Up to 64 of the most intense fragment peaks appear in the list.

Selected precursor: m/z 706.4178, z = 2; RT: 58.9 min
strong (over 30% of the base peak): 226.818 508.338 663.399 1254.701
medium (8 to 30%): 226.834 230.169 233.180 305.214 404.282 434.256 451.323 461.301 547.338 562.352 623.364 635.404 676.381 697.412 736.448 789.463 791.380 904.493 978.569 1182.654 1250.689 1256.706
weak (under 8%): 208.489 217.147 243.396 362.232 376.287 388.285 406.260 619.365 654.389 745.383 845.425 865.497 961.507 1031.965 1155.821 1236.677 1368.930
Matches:
1. [+304.2071]-EIELN[+0.9840]GK[+304.2071] (0.50)
2. [+304.2071]-ELELN[+0.9840]GK[+304.2071] (0.50)
I/L variants: identical fragment masses.
Fragment ions, assuming the first: 305.214 [whole tag] | 406.260 [a1+] | 434.256 [b1+] | 451.323 [y1+] | 508.338 [y2+] | 547.338 [b2+] | 623.364 [y3+] | 676.381 [b3+] | 697.412 [precursor-H2O++] | 736.448 [y4+] | 789.463 [b4+] | 865.497 [y5+] | 904.493 [b5+] | 961.507 [b6+] | 978.569 [y6+]

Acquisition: Digestion was done with trypsin. Spectrometer: Orbitrap Fusion Lumos.